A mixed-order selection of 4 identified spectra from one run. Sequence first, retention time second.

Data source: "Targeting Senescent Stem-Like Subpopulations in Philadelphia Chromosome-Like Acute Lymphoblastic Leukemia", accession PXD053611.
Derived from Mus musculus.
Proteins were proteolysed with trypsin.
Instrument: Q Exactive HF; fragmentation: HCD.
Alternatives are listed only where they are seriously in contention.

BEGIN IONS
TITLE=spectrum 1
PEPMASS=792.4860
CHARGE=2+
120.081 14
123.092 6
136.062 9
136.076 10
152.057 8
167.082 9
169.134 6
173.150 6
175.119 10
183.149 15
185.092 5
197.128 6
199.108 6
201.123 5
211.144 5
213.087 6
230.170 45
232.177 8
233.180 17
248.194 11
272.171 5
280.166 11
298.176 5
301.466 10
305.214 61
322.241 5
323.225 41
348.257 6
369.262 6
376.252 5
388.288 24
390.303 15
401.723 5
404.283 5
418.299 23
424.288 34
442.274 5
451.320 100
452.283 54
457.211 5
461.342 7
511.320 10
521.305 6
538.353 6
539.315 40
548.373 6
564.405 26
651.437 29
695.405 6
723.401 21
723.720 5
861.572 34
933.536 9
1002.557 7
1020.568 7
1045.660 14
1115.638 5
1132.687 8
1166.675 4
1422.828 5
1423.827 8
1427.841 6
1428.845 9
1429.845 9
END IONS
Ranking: {"[TMTpro]-FSPSPLSIK[TMTpro]": "very high"}
Peaks accounted for: 120.081 (immonium F); 167.082 (SP-H2O internal); 183.149 (PL-CO internal); 185.092 (SP internal); 201.123 (LS internal); 211.144 (PL internal); 280.166 (SPL-H2O internal); 298.176 (SPL internal); 305.214 (intact tag); 424.288 (a1); 451.320 (y1); 452.283 (b1); 511.320 (a2); 521.305 (b2-H2O); 539.315 (b2); 564.405 (y2); 651.437 (y3); 695.405 (a4); 723.401 (b4); 861.572 (y5); 933.536 (b6); 1002.557 (b7-H2O); 1020.568 (b7); 1045.660 (y7); 1115.638 (b8-H2O); 1132.687 (y8)
Eluted at 92.5 min

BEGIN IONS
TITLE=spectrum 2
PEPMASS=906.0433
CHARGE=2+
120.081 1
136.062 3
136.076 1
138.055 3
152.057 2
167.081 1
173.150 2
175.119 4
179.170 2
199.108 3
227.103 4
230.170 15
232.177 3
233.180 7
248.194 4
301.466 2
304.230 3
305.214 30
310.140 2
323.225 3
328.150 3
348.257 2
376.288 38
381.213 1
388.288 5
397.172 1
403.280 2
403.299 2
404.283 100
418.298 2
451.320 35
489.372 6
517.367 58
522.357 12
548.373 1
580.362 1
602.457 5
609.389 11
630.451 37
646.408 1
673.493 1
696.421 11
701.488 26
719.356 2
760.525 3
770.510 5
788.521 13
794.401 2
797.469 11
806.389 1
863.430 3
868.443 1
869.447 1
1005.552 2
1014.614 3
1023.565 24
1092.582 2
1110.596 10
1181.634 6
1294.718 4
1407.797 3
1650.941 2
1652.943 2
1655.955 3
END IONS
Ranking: {"[TMTpro]-VILASPETSSAK[TMTpro]": "very high"}
Peaks accounted for: 199.108 (PE-CO internal); 227.103 (PE internal); 305.214 (intact tag); 310.140 (PET-H2O internal); 328.150 (PET internal); 376.288 (a1); 404.283 (b1); 451.320 (y1); 489.372 (a2); 517.367 (b2); 522.357 (y2); 602.457 (a3); 609.389 (y3); 630.451 (b3); 673.493 (a4); 696.421 (y4); 701.488 (b4); 760.525 (a5); 770.510 (b5-H2O); 788.521 (b5); 797.469 (y5); 1005.552 (y7-H2O); 1014.614 (b7); 1023.565 (y7); 1092.582 (y8-H2O); 1110.596 (y8); 1181.634 (y9); 1294.718 (y10); 1407.797 (y11)
Eluted at 70.7 min

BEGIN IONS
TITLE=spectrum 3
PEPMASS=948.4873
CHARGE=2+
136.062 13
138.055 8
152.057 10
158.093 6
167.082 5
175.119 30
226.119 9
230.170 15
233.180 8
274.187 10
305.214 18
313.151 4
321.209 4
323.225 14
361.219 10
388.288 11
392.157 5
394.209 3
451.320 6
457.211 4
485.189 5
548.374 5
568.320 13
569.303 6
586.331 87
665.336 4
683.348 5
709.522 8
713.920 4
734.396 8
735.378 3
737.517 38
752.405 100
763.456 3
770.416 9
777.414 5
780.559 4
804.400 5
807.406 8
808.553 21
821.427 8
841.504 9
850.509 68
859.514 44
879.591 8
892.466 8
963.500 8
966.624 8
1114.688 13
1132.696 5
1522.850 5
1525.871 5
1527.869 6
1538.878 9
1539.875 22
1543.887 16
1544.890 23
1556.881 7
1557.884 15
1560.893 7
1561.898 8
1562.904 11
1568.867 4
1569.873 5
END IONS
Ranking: {"[TMTpro]-K[TMTpro]AAS[Phospho]PS[Phospho]PQSVR": "very high"}
Peaks accounted for: 158.093 (y1-NH3); 175.119 (y1); 274.187 (y2); 305.214 (intact tag); 313.151 (PQS internal); 361.219 (y3); 568.320 (y5-H2O); 569.303 (y5-NH3); 586.331 (y5); 709.522 (a1); 737.517 (b1); 752.405 (y7-H3PO4); 780.559 (a2); 808.553 (b2); 879.591 (b3)
Eluted at 26.2 min

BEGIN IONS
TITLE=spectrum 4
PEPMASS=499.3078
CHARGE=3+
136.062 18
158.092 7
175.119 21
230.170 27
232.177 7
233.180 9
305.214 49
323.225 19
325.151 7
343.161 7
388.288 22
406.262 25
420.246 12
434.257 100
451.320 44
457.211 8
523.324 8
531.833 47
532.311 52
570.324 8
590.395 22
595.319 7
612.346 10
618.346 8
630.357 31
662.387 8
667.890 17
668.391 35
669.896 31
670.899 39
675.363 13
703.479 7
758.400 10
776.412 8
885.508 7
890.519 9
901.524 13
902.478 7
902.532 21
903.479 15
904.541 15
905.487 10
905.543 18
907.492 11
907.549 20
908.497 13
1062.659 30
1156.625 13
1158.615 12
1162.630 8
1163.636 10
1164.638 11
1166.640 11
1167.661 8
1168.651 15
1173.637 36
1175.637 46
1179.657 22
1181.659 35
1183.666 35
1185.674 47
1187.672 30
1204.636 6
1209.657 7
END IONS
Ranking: {"[TMTpro]-EPSGTLRK[TMTpro]": "very high"}
Peaks accounted for: 305.214 (intact tag); 343.161 (PSGT internal); 406.262 (a1); 434.257 (b1); 451.320 (y1); 523.324 (y7-NH3^2+); 531.833 (y7^2+); 590.395 (y2-NH3); 612.346 (PSGTLR internal); 618.346 (b3); 675.363 (b4); 703.479 (y3-NH3); 758.400 (b5-H2O); 776.412 (b5); 1062.659 (y7)
Eluted at 32.6 min